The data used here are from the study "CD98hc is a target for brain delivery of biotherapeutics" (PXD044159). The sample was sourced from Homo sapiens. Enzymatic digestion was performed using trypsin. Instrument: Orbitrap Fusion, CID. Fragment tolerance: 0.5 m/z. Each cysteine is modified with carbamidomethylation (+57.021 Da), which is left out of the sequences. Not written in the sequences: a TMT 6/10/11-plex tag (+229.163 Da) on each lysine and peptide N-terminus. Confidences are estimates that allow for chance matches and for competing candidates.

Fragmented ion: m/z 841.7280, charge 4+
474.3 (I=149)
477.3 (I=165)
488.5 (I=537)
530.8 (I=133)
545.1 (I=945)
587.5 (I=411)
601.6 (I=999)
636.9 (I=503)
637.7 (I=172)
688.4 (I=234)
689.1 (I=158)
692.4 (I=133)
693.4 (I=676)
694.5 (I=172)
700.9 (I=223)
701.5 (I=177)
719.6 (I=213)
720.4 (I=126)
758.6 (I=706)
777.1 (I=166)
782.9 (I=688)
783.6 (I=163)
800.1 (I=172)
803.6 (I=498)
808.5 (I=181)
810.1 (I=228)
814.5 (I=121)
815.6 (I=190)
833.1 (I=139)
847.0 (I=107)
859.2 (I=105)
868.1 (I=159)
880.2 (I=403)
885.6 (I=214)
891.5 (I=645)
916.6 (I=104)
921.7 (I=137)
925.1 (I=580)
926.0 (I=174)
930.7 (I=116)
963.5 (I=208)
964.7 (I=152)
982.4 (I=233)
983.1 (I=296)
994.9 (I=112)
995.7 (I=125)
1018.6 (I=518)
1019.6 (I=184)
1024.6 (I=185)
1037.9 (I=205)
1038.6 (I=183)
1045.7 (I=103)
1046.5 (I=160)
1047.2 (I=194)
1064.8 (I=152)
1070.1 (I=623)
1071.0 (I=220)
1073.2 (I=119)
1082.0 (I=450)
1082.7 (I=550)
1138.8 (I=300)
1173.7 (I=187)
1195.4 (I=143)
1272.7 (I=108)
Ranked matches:
1. KPYQLIAQDNETEKPIDSETK, confident, 99%
Calculated mass: 3362.8745 Da | Precursor mass error: +2.5 ppm | Explained intensity: 63% | Organism: Homo sapiens
Fragment ions: 477.3 (y2), 488.5 (b4++), 545.1 (b5++), 587.5 (b1), 601.6 (b6++), 636.9 (b7++), 693.4 (y4), 694.5 (y4 13C), 700.9 (b8++), 758.6 (b9++), 782.9 (b14+++), 803.6 (y10++), 808.5 (y5), 815.6 (b10++ or b15+++), 868.1 (y11++), 880.2 (b11++), 891.5 (b17+++), 921.7 (y6 or b12-H2O++), 925.1 (y12++), 930.7 (b12++), 982.4 (y13++), 1018.6 (y7), 1019.6 (y7 13C), 1046.5 (y14++), 1082.0 (y15++), 1138.8 (y16++), 1173.7 (b14++ or a6), 1195.4 (y17++), 1272.7 (b7)